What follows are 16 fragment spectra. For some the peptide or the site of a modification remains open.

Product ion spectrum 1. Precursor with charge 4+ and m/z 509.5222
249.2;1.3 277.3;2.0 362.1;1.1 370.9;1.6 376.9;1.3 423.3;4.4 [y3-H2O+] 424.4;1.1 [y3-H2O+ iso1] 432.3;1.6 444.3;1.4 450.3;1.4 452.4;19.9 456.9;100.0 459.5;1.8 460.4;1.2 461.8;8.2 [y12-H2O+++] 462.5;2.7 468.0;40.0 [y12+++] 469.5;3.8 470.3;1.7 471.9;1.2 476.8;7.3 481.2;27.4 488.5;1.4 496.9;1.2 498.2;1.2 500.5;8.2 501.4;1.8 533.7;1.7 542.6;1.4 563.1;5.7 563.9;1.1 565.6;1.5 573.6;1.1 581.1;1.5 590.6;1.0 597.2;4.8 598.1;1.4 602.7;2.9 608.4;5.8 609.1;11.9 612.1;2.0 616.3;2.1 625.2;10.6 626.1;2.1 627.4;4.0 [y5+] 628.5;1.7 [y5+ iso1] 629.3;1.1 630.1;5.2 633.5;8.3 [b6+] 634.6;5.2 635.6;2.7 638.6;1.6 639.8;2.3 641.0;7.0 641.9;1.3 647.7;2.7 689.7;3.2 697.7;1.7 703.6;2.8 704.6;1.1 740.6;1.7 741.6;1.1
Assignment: IPHGLDAHTLTHLGEFFK at M+2
Posterior probability: 98%
Runners-up: nothing close

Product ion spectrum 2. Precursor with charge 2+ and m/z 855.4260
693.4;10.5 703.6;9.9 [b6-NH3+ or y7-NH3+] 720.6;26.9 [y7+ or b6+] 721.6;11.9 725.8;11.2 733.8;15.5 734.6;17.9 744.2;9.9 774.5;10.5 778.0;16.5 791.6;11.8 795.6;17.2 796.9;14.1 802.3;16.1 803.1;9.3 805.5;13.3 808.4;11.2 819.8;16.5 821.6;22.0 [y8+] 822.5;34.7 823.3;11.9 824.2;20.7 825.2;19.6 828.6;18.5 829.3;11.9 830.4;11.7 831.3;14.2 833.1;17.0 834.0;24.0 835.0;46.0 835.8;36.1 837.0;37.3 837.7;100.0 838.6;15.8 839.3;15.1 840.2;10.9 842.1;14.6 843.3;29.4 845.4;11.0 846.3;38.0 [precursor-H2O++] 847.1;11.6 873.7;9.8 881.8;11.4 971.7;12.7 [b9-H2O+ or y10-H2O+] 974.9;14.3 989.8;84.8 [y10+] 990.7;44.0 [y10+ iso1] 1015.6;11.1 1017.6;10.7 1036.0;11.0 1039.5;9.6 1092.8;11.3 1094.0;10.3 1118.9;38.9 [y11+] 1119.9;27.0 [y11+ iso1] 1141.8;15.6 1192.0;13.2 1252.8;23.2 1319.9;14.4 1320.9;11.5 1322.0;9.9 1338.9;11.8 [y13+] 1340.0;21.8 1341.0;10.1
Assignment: ELQGYEPATSANLTSK at M+1
Posterior probability: 45%
Runners-up: nothing close

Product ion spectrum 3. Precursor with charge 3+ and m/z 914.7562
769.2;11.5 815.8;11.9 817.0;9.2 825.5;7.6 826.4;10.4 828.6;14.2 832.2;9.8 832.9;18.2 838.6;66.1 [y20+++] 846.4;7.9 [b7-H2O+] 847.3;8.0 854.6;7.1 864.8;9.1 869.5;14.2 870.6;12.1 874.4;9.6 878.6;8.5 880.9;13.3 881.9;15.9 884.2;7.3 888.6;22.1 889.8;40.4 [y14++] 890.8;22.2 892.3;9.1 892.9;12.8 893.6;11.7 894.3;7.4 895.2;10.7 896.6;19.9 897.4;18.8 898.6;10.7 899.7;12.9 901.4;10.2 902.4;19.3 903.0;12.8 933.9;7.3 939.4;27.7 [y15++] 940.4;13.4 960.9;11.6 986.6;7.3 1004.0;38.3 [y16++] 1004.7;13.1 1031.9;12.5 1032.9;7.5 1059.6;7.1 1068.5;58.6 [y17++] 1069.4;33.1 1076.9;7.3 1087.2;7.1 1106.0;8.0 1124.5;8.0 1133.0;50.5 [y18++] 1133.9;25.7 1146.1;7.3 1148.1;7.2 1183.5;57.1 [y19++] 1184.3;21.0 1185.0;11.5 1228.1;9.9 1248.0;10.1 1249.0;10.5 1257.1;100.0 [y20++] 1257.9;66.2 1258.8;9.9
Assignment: VEFTEEEVQIFYEEGDVDHN[Deamidated]RR at M+1
Posterior probability: 50%
Runners-up: VEFTEEEVQ[Deamidated]IFYEEGDVDHNRR at M+1, 15%

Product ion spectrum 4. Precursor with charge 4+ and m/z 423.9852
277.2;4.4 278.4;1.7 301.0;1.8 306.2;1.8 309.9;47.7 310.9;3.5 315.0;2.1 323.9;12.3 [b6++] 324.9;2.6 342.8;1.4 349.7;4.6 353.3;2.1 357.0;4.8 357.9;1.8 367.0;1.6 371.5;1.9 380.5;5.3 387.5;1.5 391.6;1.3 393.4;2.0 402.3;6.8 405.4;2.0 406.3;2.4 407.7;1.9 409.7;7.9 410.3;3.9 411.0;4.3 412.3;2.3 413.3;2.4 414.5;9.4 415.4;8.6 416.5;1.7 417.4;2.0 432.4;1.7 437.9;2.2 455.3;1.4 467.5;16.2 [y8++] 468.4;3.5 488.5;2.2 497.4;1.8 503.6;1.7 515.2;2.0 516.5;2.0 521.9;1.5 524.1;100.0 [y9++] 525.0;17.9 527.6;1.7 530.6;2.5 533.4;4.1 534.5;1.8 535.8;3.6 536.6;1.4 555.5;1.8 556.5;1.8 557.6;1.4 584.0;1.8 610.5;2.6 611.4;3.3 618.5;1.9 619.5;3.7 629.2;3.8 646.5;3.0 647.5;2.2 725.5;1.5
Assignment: SPHNPIIDLGPEFKK at M+1
Posterior probability: 98%
Runners-up: nothing close

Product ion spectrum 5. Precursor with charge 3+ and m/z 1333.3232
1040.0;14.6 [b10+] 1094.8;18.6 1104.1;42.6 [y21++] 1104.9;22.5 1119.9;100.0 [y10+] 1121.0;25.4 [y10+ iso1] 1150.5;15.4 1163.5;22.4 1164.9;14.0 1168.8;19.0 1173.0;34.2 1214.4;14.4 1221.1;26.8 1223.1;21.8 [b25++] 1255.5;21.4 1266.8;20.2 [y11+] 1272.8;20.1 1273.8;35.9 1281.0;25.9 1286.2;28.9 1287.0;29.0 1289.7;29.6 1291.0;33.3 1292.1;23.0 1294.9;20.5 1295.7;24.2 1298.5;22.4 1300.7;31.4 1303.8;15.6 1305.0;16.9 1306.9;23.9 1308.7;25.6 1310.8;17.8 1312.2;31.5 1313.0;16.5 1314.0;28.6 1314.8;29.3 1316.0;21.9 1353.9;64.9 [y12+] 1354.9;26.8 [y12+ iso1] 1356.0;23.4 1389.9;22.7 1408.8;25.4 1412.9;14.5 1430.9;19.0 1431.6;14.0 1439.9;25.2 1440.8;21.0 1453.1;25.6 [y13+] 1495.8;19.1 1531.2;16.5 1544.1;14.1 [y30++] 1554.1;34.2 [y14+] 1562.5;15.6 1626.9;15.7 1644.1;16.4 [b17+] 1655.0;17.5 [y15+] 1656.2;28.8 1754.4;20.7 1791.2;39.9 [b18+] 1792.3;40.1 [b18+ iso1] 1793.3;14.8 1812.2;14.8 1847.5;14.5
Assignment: LKSPASVEVQSGGSTQSFPVEAGVTTVSM[Oxidation]PFQEGQQSAK at M+1
Posterior probability: 80%
Runners-up: LKSPASVEVQSGGSTQ[Deamidated]SFPVEAGVTTVSM[Oxidation]PFQEGQQSAK, 5%
A deamidated peptide is hard to tell from a heavier isotope of the unmodified one.

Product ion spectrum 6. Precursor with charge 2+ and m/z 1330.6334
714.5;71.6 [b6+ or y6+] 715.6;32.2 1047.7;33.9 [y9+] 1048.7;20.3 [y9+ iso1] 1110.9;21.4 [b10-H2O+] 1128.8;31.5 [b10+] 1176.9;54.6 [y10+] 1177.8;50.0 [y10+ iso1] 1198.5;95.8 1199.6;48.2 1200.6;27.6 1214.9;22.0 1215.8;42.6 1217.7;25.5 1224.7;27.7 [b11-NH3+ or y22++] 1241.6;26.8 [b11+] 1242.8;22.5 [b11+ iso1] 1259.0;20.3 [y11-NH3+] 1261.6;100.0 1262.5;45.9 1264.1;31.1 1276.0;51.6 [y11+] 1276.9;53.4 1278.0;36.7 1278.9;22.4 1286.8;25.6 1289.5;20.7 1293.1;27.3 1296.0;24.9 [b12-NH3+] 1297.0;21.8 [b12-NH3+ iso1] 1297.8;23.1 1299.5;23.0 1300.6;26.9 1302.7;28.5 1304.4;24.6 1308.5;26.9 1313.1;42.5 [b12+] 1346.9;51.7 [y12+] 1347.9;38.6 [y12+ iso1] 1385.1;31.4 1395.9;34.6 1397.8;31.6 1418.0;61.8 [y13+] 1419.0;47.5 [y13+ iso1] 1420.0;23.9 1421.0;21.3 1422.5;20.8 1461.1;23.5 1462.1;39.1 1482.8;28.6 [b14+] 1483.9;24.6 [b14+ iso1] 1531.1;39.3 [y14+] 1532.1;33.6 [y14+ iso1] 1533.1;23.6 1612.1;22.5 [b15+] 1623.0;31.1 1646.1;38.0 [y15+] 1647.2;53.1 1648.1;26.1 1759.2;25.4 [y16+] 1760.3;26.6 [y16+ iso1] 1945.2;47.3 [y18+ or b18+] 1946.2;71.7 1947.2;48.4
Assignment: LPMNEEGEIDLAAVESMDPEELVK at M+2
Posterior probability: 90%
Runners-up: nothing close

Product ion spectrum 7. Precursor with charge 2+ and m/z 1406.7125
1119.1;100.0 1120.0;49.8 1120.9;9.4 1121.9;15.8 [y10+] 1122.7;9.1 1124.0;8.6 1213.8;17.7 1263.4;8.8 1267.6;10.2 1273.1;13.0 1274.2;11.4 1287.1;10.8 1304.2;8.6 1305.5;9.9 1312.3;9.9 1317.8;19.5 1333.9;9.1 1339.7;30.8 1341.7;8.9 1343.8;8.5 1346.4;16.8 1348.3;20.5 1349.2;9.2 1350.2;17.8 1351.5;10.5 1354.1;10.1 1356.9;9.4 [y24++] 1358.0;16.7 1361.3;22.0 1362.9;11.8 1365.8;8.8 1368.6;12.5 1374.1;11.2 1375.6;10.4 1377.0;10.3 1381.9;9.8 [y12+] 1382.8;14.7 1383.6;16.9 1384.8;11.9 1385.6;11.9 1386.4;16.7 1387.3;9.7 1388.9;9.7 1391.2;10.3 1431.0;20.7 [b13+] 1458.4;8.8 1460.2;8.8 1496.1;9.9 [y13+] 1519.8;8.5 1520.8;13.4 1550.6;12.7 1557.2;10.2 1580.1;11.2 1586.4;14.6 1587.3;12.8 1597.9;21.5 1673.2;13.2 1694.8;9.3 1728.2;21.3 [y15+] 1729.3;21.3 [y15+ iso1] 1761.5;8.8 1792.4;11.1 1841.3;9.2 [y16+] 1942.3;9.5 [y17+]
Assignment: VFGDSNLHTITMNFLTILAEDGQFK at M+1
Posterior probability: 40%
Runners-up: nothing close

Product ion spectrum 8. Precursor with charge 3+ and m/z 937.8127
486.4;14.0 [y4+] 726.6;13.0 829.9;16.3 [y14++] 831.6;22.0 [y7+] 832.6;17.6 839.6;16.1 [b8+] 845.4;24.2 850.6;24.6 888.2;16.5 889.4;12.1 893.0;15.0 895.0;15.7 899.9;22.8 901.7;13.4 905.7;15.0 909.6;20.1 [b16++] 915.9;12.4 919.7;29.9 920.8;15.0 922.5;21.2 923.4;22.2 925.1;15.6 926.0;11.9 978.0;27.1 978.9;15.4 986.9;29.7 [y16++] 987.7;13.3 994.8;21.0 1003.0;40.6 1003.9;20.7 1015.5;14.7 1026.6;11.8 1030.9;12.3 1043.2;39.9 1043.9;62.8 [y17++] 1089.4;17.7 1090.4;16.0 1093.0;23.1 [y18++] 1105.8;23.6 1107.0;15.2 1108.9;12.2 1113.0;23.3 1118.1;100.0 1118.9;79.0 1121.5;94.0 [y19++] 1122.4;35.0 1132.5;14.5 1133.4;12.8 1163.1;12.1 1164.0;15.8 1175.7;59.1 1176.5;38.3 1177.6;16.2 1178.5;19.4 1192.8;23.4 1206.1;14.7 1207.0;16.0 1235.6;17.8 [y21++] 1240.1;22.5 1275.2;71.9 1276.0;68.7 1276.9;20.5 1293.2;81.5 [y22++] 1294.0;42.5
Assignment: ILDDLGVLQWHLN[Deamidated]ADLYETDPELK
Posterior probability: 80%
Runners-up: ILDDLGVLQ[Deamidated]WHLNADLYETDPELK, 10%
The site of the modification is ambiguous.

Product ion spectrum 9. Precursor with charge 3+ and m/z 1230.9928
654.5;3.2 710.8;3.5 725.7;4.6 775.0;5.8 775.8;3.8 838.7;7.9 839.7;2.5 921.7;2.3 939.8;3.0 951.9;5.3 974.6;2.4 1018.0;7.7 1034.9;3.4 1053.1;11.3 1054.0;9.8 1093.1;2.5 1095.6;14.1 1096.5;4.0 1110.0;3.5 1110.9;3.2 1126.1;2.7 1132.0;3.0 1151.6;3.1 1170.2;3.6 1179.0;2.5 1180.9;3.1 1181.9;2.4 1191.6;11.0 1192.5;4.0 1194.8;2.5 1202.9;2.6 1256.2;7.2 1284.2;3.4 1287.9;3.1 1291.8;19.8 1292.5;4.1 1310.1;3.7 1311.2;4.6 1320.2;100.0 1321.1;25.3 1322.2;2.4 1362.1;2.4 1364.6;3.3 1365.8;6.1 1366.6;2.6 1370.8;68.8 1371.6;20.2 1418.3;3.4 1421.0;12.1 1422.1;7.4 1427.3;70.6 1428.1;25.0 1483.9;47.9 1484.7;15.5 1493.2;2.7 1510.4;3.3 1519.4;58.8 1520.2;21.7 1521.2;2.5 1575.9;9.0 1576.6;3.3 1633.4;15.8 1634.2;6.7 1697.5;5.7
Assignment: not identified

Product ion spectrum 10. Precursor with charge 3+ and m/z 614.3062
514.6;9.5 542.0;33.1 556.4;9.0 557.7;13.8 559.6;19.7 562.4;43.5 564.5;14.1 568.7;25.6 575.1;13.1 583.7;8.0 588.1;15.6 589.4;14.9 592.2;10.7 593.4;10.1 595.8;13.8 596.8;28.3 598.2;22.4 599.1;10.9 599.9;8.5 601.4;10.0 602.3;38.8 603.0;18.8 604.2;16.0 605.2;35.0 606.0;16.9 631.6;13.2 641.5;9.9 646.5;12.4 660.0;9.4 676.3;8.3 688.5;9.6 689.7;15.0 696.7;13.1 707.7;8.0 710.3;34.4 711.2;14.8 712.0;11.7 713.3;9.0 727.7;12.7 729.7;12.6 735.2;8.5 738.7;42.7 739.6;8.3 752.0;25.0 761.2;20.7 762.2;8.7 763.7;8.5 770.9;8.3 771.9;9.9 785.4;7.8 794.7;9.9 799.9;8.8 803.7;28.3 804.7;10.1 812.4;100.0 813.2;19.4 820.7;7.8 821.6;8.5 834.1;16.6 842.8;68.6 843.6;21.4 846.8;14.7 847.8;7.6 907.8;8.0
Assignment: no confident match

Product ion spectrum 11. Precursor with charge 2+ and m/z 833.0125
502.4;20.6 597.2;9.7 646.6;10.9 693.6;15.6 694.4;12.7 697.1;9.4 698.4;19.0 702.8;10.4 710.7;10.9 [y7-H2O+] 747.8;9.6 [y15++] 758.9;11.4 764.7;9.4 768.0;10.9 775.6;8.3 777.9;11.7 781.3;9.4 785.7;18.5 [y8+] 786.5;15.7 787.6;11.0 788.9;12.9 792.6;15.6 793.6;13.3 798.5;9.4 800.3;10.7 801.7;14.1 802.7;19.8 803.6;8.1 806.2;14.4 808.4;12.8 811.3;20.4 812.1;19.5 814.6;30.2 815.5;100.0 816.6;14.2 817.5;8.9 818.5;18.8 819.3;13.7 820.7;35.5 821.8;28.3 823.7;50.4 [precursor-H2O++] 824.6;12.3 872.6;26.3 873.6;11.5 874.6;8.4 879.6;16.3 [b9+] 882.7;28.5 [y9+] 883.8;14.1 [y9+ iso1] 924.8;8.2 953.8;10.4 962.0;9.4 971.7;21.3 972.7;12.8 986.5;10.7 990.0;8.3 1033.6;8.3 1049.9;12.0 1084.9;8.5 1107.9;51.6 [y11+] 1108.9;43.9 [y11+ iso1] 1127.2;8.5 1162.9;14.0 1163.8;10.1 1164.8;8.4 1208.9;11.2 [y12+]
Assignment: VAVVSTPKPGAGQVLLK at M+1
Posterior probability: 98%
Runners-up: nothing close

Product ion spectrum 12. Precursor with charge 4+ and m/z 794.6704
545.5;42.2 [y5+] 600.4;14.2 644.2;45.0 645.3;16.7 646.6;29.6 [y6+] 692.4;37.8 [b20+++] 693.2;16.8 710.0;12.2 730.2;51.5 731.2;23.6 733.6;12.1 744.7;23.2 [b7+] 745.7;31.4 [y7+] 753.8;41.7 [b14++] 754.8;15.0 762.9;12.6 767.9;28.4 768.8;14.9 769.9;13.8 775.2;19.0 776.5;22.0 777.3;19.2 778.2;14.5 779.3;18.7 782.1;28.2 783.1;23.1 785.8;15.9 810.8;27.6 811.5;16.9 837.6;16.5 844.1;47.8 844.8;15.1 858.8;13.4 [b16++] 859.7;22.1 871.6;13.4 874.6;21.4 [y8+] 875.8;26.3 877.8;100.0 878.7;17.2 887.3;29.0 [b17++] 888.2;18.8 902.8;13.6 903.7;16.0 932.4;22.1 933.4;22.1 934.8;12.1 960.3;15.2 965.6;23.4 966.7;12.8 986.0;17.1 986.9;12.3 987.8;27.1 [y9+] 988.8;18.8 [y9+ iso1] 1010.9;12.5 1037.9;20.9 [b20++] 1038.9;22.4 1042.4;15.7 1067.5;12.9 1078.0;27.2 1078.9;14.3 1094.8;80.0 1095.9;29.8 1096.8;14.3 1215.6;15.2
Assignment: HALVVHSEGLDEMSPLGPGFILEVTPTSIK at M+2
Posterior probability: 90%
Runners-up: nothing close

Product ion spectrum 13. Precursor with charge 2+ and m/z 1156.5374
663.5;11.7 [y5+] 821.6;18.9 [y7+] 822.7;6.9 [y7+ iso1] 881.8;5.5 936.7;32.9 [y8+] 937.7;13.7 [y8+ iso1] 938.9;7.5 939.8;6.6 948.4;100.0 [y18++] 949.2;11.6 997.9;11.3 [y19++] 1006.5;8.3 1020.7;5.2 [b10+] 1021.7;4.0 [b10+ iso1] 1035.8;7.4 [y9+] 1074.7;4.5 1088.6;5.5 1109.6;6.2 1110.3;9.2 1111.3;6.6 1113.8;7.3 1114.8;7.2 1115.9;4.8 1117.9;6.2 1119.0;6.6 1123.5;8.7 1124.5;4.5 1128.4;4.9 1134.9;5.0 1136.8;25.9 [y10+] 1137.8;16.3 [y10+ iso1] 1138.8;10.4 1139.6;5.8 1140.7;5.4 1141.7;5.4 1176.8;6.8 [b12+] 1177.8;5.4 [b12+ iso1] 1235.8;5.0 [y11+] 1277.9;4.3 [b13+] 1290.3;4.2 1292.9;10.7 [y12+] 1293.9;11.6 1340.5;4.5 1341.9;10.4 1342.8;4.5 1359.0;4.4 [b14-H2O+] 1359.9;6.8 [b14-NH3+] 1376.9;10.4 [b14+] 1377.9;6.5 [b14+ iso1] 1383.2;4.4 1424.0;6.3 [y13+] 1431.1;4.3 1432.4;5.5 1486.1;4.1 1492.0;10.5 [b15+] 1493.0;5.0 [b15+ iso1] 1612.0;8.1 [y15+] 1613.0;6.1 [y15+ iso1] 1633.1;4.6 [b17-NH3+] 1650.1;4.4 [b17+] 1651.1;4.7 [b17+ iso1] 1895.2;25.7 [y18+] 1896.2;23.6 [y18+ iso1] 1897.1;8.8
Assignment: FGNVPGEGMMGVTVN[Deamidated]GTPEYVR
Posterior probability: 98%
Runners-up: nothing close

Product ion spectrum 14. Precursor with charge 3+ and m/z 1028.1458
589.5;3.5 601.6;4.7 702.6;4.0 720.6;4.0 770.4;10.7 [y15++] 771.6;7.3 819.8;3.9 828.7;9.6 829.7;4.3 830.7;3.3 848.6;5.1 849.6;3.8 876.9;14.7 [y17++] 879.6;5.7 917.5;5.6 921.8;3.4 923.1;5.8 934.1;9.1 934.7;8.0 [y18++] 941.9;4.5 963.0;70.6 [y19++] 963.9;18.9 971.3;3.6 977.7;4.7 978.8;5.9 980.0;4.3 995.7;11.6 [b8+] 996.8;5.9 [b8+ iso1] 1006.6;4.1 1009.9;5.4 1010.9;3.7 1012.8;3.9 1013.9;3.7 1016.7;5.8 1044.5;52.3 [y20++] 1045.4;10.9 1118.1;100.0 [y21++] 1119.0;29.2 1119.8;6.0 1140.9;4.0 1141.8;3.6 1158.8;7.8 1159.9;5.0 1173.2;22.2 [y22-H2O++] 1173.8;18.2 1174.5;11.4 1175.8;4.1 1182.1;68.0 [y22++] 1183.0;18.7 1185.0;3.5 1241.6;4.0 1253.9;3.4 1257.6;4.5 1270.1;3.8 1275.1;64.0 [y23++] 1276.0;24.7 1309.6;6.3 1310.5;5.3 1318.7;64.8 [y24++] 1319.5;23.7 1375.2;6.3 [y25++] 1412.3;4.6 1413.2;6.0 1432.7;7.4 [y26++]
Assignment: AFDLSWQFYGDN[Deamidated]VGETVSFGRDEAAATK
Posterior probability: 25%
Runners-up: nothing close

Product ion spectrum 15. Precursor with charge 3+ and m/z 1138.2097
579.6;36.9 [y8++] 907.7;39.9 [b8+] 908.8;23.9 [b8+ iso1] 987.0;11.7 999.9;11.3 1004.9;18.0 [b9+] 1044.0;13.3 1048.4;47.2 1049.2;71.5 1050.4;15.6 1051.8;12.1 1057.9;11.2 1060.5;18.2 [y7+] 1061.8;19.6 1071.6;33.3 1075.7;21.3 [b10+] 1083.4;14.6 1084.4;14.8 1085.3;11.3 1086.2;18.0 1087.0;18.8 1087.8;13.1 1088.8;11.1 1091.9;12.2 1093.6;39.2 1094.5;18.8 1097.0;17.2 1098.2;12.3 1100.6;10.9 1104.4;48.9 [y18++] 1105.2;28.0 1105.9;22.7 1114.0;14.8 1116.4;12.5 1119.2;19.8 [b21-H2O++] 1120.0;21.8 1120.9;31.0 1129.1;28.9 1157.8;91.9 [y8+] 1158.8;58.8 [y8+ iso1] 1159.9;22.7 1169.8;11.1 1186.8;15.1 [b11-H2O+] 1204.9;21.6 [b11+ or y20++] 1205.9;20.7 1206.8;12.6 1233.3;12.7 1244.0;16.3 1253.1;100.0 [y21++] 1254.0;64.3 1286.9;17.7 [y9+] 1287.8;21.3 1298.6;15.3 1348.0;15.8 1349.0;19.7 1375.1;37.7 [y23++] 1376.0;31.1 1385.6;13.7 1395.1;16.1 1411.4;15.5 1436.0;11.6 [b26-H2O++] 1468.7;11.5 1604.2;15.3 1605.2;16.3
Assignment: LSYLDAPFPAEGPSTVQ[Deamidated]GFFEPPFYEWYR at M+1
Posterior probability: 40%
Runners-up: LSYLDAPFPAEGPSTVQGFFEPPFYEWYR at M+2, 15%
A deamidated peptide is hard to tell from a heavier isotope of the unmodified one.

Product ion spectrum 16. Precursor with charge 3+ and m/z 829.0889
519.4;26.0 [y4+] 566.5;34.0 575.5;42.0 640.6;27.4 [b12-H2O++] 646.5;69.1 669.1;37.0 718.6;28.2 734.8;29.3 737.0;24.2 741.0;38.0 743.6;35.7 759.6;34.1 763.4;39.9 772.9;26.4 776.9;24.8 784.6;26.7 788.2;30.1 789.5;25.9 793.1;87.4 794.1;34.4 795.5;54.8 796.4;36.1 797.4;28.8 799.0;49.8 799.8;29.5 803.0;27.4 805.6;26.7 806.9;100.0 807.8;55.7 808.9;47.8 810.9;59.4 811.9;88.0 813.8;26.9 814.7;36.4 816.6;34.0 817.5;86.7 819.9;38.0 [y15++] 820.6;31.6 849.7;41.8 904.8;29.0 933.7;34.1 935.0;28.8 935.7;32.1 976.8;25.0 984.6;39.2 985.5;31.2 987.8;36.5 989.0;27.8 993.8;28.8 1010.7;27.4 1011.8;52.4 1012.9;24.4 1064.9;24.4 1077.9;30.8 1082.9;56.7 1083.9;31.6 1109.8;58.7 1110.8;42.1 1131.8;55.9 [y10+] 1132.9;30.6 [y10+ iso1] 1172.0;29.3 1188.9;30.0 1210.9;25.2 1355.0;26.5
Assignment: PFFGGLVEYVTSGPVVAM[Oxidation]VWEGK
Posterior probability: 45%
Runners-up: nothing close

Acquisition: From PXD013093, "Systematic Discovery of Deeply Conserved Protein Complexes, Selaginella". Taxon: Selaginella moellendorffii. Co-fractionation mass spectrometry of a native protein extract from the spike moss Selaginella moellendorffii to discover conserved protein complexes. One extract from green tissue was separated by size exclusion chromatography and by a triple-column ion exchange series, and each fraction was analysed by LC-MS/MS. Peptides were produced with trypsin as the protease. The experiment used Orbitrap Fusion Lumos as its mass spectrometer. Low-resolution MS/MS; allow 0.5 m/z on fragment masses.